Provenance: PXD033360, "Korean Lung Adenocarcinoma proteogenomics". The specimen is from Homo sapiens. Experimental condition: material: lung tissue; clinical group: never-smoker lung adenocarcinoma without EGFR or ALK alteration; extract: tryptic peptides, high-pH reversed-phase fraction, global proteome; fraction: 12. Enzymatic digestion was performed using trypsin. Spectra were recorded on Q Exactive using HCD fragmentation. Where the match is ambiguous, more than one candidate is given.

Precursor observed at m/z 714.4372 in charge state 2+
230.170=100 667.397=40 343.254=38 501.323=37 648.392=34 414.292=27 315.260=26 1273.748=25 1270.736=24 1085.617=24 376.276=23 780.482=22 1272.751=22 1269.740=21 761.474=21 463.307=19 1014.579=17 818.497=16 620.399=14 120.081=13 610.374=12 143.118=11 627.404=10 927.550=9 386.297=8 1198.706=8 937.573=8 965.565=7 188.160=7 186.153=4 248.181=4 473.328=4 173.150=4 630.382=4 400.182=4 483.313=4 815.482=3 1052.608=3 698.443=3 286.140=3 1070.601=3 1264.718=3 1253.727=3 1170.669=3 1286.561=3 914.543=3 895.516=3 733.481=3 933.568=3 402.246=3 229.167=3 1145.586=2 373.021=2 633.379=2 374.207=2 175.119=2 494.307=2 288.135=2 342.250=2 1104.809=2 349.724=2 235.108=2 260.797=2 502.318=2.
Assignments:
* 376.276 = y1
* 463.307 = y2
* 610.374 = y3
* 667.397 = y4
* 780.482 = y5
* 927.550 = y6
* 1014.579 = y7
* 1085.617 = y8
* 343.254 = b1
* 414.292 = b2
* 501.323 = b3
* 648.392 = b4
* 761.474 = b5
* 818.497 = b6
* 965.565 = b7
* 483.313 = b3-18
* 630.382 = b4-18
* 315.260 = a1
* 386.297 = a2
* 473.328 = a3
* 620.399 = a4
* 733.481 = a5
* 937.573 = a7
* 235.108 = int. SF
* 120.081 = Imm-F
* 230.170 = cleaved tag
Proposed sequence: (tmt)-LASFLGFSK(tmt)
ID confidence: 99%
PTMs: a TMT 6/10/11-plex tag on the N-terminus and a TMT 6/10/11-plex tag on K9; Calculated monoisotopic mass: 1426.8590 Da; Intensity explained: 72%; Bond coverage: 8 of 8; From protein: Protein mono-ADP-ribosyltransferase PARP14 (PARP14, Q460N5); Taxon: Homo sapiens; Precursor neutral mass: 1426.860 Da; Residues whose order the peaks leave open: none